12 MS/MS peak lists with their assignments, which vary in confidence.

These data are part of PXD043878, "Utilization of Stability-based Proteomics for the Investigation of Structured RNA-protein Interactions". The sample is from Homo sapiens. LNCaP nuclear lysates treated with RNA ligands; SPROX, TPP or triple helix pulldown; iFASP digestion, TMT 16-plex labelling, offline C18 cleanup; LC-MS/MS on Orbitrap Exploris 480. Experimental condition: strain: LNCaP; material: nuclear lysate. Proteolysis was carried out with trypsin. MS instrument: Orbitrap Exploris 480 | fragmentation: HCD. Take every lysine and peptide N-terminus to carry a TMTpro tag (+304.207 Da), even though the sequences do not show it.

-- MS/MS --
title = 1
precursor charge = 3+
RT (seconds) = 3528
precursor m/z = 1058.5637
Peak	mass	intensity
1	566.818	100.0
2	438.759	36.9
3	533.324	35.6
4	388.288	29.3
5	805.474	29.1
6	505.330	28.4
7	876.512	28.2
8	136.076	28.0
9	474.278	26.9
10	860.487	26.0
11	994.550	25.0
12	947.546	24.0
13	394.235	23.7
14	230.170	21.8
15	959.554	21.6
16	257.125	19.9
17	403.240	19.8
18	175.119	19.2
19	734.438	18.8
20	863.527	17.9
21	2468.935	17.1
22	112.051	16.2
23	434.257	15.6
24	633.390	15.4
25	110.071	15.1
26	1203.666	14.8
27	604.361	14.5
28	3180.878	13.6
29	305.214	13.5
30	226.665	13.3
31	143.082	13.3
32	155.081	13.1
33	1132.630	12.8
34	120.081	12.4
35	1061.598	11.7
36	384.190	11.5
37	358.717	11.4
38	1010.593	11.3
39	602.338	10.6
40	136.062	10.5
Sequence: TVQTAAANAASTAASSAAQNAFKGNQI picked at isotope +1, likely, 75%; else TVQTAAANAASTAASSAAQN(deam)AFKGNQI, long shot, 10%
Marked peaks (first sequence): 120.081 -> immonium F, 257.125 -> AAN internal, 305.214 -> tag ion, 505.330 -> b2, 633.390 -> b3, 734.438 -> b4, 805.474 -> b5, 863.527 -> y5, 876.512 -> b6, 947.546 -> b7, 1010.593 -> y6, 1061.598 -> b8, 1132.630 -> b9, 1203.666 -> b10

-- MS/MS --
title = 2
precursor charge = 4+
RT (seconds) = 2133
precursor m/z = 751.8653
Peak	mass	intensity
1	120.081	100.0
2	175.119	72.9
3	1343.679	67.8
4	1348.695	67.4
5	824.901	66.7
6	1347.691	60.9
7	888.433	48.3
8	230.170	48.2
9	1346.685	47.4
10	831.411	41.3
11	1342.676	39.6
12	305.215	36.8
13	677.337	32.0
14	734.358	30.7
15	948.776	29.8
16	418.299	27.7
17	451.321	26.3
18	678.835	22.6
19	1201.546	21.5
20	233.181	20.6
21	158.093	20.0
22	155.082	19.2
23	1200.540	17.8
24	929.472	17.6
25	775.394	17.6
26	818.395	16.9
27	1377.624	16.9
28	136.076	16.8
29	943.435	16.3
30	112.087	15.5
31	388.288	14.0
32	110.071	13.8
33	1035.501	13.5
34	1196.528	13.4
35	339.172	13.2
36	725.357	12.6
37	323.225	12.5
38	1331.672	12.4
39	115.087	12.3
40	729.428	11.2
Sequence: SGRGGNFGFGDSR(me2)GGGGNFGPGPGSNFR, long shot, 35%
Marked peaks: 112.087 -> immonium R-NH3, 120.081 -> immonium F, 155.082 -> GP internal, 158.093 -> y1-NH3, 175.119 -> y1, 305.215 -> tag ion, 339.172 -> y6^2, 677.337 -> y6, 678.835 -> b11^2, 725.357 -> b20^3, 734.358 -> y7, 824.901 -> y17^2, 831.411 -> y8, 888.433 -> y9, 1035.501 -> y10, 1200.540 -> y25^2, 1377.624 -> y15

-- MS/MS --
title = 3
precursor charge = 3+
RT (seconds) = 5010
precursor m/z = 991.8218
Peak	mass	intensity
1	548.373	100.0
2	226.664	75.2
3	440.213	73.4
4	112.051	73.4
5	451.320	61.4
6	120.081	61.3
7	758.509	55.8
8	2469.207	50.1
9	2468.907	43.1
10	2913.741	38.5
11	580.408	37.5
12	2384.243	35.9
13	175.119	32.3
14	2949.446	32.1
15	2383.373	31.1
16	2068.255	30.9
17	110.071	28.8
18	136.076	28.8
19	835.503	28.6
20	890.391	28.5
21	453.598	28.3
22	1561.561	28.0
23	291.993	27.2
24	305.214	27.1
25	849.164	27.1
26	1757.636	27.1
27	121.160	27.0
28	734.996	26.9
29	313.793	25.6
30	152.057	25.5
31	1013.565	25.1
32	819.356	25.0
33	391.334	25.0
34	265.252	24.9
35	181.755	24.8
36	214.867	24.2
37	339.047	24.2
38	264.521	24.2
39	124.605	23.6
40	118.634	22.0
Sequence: C(diox)DTYATEFDLEAEEYVPLPK, toss-up, 40%
Marked peaks: 120.081 -> immonium F, 136.076 -> immonium Y, 305.214 -> tag ion, 440.213 -> b1, 451.320 -> y1, 548.373 -> y2, 758.509 -> y4, 819.356 -> b4, 890.391 -> b5

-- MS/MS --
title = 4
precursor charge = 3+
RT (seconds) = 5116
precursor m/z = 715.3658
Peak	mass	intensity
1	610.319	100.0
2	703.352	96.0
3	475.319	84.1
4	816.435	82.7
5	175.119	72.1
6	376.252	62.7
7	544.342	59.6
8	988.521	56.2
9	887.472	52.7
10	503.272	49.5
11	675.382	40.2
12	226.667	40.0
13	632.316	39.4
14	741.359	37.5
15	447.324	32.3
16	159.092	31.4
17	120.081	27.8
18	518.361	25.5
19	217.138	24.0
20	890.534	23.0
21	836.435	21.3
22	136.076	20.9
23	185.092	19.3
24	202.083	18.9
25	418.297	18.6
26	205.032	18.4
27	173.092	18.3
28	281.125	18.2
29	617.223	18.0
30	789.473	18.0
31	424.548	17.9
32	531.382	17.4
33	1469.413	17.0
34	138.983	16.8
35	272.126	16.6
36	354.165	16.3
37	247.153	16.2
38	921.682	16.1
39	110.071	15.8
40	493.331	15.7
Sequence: AVC(diox)MLSNTTAIAEAWAR, very likely, 90%
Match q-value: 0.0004
Order not fixed by the main ion series: L5-T8, A14-A16
Marked peaks: 159.092 -> immonium W, 173.092 -> TA internal, 175.119 -> y1, 202.083 -> SN internal, 272.126 -> AEA internal, 376.252 -> b1, 447.324 -> a2, 475.319 -> b2, 503.272 -> y4, 610.319 -> b3, 632.316 -> y5, 703.352 -> y6, 741.359 -> b4, 816.435 -> y7, 836.435 -> b5-H2O, 887.472 -> y8, 988.521 -> y9

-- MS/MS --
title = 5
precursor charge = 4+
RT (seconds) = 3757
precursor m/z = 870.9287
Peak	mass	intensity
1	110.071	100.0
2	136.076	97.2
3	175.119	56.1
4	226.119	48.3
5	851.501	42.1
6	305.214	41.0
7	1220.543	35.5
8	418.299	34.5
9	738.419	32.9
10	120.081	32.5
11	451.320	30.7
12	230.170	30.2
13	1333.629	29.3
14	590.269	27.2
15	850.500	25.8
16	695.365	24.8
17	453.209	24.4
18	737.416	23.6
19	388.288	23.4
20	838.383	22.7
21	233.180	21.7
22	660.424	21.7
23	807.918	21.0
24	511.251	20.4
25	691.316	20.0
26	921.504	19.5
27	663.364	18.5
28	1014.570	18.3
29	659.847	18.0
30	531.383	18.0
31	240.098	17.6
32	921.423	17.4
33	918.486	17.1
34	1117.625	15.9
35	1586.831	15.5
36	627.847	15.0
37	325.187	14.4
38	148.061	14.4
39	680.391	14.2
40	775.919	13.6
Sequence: LLEM(diox)NLMHAPQVADAILGNQM(ox)FTHYDR, long shot, 30%; else LLEMNLM(diox)HAPQVADAILGNQM(ox)FTHYDR, long shot, 10%
Marked peaks (first sequence): 110.071 -> immonium H, 120.081 -> immonium F, 136.076 -> immonium Y, 175.119 -> y1, 226.119 -> PQ internal, 305.214 -> tag ion, 325.187 -> PQV internal, 418.299 -> b1, 453.209 -> y3, 511.251 -> PQVAD internal, 531.383 -> b2, 590.269 -> y4, 659.847 -> b8^2, 660.424 -> b3, 691.316 -> y5, 695.365 -> b9^2, 807.918 -> b11^2, 838.383 -> y6, 921.423 -> y7-CH4SO, 1220.543 -> y10-CH4SO, 1333.629 -> y11-CH4SO

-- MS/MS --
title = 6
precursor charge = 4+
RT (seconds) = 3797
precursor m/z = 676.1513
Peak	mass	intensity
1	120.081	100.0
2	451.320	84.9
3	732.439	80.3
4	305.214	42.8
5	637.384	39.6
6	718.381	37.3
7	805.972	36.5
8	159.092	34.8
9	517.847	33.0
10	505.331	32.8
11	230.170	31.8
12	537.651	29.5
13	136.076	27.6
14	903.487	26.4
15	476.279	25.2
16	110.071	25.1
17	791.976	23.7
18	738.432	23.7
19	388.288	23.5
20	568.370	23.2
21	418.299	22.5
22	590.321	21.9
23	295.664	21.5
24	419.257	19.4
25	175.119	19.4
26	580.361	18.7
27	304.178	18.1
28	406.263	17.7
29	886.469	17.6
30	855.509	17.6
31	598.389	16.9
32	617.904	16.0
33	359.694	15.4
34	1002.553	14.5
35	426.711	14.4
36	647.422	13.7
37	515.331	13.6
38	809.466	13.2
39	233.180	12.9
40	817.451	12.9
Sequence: GGGNQVSLLNVVM(ox)DLKK picked at isotope +1, likely, 80%; else GGGNQVSLLN(deam)VVM(ox)DLKK, long shot, 10%
Marked peaks (first sequence): 305.214 -> tag ion, 419.257 -> b2, 451.320 -> y1, 476.279 -> b3, 590.321 -> b4, 718.381 -> b5, 817.451 -> b6, 886.469 -> b7-H2O

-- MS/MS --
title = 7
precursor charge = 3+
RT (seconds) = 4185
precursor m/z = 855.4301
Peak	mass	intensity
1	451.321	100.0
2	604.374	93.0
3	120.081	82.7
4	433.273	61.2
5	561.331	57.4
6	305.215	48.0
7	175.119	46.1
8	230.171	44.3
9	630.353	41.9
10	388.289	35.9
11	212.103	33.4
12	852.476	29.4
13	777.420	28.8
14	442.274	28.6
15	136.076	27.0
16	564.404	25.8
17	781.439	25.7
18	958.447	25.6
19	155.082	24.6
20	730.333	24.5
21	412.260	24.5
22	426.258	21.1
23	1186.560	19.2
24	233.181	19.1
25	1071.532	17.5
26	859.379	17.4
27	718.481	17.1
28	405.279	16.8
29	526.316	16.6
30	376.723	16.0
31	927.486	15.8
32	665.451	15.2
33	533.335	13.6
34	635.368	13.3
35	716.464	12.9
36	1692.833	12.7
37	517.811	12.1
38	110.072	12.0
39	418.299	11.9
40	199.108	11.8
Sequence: QQC(triox)FSKDIVENYFMR, very likely, 85%
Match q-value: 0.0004
Order not fixed by the main ion series: C3-K6, V9-E10, N11-M14
Marked peaks: 120.081 -> immonium F, 136.076 -> immonium Y, 175.119 -> y1, 305.215 -> tag ion, 405.279 -> a1, 433.273 -> b1, 533.335 -> a2, 561.331 -> b2, 635.368 -> SKD internal, 730.333 -> y5, 958.447 -> y7, 1071.532 -> y8, 1186.560 -> y9

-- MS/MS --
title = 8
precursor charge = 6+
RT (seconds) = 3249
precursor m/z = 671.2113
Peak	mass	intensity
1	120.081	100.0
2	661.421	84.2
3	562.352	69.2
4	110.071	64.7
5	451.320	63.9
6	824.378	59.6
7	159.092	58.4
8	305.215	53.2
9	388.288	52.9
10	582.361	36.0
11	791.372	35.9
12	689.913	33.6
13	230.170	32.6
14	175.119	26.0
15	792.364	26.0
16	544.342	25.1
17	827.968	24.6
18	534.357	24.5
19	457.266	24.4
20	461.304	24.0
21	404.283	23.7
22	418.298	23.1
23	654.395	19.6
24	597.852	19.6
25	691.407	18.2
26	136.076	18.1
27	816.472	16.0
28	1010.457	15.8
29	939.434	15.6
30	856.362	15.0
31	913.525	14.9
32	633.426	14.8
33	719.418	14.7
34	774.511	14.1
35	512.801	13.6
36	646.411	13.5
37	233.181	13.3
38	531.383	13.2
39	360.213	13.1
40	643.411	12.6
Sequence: VGTVIGSNKLEQM(ox)PSKEDAIEHFMK picked at isotope +1, likely, 75%; else VGTVIGSN(deam)KLEQM(ox)PSKEDAIEHFMK, long shot, 5%
Marked peaks (first sequence): 110.071 -> immonium H, 120.081 -> immonium F, 305.215 -> tag ion, 404.283 -> b1, 451.320 -> y1, 461.304 -> b2, 534.357 -> a3, 544.342 -> b3-H2O, 562.352 -> b3, 582.361 -> y2, 633.426 -> a4, 643.411 -> b4-H2O, 661.421 -> b4, 691.407 -> GSNK internal, 774.511 -> b5

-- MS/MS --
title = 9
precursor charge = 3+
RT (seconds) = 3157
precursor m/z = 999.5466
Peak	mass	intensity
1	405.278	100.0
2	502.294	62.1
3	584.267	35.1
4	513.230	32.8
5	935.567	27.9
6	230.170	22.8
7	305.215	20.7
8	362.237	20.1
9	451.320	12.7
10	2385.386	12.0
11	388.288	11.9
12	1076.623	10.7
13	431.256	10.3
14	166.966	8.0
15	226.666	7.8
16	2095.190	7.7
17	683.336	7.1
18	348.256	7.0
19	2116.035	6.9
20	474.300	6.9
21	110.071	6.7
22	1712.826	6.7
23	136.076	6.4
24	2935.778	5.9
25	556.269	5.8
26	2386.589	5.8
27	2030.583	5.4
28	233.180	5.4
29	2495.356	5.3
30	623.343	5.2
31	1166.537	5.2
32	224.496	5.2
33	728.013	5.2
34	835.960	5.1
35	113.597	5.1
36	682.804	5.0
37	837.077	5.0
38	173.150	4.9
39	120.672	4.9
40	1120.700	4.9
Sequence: GC(triox)AVVEFKMEESM(ox)KK, long shot, 20%; else GC(triox)AVVEFKM(ox)EESMKK, long shot, 20%
Marked peaks (first sequence): 305.215 -> tag ion, 362.237 -> b1, 451.320 -> y1, 513.230 -> b2, 556.269 -> a3, 584.267 -> b3, 683.336 -> b4

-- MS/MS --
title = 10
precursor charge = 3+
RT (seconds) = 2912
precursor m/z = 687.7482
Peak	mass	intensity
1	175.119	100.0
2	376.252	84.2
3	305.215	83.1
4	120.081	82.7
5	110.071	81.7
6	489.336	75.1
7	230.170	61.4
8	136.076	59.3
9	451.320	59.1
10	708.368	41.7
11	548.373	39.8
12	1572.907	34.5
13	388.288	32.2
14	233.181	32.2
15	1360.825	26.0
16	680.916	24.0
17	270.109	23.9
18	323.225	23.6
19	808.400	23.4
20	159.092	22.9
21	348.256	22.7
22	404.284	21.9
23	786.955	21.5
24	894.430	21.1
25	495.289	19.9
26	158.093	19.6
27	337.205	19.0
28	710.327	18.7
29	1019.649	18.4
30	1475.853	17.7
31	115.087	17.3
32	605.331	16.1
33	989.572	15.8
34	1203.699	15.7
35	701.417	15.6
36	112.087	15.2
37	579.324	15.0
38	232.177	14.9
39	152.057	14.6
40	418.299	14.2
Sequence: AIPN(deam)NQVLGKIER, near certain, 99%
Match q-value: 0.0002
Order not fixed by the main ion series: N5-V7, L8-E12
Marked peaks: 112.087 -> immonium R-NH3, 158.093 -> y1-NH3, 175.119 -> y1, 305.215 -> tag ion, 348.256 -> a1, 376.252 -> b1, 489.336 -> b2, 680.916 -> y9^2, 701.417 -> b4, 786.955 -> y11^2, 1019.649 -> y6, 1360.825 -> y9, 1475.853 -> y10, 1572.907 -> y11

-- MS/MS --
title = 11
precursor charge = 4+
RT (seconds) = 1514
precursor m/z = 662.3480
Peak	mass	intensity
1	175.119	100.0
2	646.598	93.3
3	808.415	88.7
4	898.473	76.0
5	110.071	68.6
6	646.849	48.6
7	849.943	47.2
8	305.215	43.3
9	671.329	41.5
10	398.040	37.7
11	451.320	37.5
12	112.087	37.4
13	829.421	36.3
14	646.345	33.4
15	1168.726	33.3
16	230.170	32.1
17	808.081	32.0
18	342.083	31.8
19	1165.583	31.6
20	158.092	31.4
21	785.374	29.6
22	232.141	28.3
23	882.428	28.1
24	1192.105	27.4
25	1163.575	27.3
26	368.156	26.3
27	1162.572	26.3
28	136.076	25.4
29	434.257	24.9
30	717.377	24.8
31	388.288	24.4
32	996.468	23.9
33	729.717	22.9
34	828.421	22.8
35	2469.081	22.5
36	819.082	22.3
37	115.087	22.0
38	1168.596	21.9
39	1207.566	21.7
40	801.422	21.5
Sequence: EGRGM(ox)PPPLR(me2)GGPGGPGGPGGPMGR, very likely, 85%
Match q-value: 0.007
Order not fixed by the main ion series: G2-M5, P8-R10, G11-P13, P19-G21, P22-M23
Marked peaks: 112.087 -> immonium R-NH3, 158.092 -> y1-NH3, 175.119 -> y1, 232.141 -> y2, 305.215 -> tag ion, 434.257 -> b1, 646.345 -> precursor-CH4SO^4, 646.598 -> precursor-CH4SO^4 M+1, 646.849 -> precursor-CH4SO^4 M+2, 671.329 -> y7, 729.717 -> b21^3, 785.374 -> y9, 801.422 -> y18^2, 849.943 -> y19^2, 882.428 -> y10, 898.473 -> y20^2, 996.468 -> y12, 1207.566 -> y15

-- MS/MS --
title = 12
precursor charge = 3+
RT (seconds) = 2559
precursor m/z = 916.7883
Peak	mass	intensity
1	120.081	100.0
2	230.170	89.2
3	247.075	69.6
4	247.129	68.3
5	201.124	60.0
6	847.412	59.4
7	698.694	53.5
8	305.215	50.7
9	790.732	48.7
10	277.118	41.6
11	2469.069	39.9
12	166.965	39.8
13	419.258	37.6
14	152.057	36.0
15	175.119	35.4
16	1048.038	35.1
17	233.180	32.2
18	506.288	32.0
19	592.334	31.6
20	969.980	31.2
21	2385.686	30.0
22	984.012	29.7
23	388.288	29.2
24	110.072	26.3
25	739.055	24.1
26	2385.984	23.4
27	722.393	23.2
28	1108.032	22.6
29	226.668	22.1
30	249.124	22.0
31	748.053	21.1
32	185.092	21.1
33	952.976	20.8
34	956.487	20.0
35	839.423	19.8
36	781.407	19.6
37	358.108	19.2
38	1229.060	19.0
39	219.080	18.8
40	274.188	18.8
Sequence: NSPEDKRAGGEESQFEMDI picked at isotope +1, toss-up, 45%; else NSPEDKRAGGEESQ(deam)FEMDI, long shot, 15%
Marked peaks (first sequence): 120.081 -> immonium F, 247.129 -> y2, 305.215 -> tag ion, 419.258 -> b1, 506.288 -> b2, 847.412 -> b5